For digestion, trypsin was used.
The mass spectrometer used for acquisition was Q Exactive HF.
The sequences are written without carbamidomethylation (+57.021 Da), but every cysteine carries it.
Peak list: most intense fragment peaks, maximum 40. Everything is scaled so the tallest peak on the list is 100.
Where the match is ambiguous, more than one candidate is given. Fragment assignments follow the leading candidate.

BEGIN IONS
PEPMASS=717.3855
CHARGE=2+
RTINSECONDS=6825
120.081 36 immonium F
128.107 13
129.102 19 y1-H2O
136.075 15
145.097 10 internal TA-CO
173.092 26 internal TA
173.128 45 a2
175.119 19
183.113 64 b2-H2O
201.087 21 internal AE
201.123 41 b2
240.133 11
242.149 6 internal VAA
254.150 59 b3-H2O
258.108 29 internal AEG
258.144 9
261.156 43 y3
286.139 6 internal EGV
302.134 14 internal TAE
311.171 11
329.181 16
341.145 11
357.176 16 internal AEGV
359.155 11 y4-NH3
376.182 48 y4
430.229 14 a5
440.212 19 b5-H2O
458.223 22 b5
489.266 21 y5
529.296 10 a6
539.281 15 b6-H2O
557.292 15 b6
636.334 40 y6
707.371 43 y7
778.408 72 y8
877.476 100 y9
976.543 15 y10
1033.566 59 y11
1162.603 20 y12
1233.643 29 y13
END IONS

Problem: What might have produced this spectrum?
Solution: VTAEGVVAAFIDGGK
Probability: 0.99

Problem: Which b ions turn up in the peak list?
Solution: b2, b5 and b6.